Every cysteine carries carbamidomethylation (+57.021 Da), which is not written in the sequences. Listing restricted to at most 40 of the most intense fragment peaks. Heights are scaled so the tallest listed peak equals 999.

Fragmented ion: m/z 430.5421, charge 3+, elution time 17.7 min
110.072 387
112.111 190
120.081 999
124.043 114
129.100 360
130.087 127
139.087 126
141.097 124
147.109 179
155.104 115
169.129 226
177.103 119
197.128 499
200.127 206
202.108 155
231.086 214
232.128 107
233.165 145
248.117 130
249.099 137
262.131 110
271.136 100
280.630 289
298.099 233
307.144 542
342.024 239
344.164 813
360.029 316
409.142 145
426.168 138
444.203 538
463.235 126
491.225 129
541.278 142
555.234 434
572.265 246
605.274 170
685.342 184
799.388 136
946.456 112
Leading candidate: (+26.02)-LGM(+15.99)FNIQHCK (good, 90%)
Modifications: an acetaldehyde adduct on the N-terminus and oxidation on M3
Calculated mass: 1288.6056 Da
Matched intensity: 59%
Bond coverage: 7 of 9
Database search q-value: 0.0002
Protein's organism: Homo sapiens
Matched peaks: 110.072 [immonium H], 112.111 [a1], 120.081 [immonium F], 130.087 [y1-NH3], 197.128 [b2], 298.099 [internal HC], 307.144 [y2], 344.164 [b3], 444.203 [y3], 541.278 [b5-CH4SO], 555.234 [y4-NH3], 572.265 [y4], 605.274 [b5], 685.342 [y5], 799.388 [y6], 946.456 [y7]

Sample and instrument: Organism(s): Homo sapiens. Recorded for this sample: material: amniotic fluid. Protease: trypsin. The instrument was Orbitrap Exploris 480.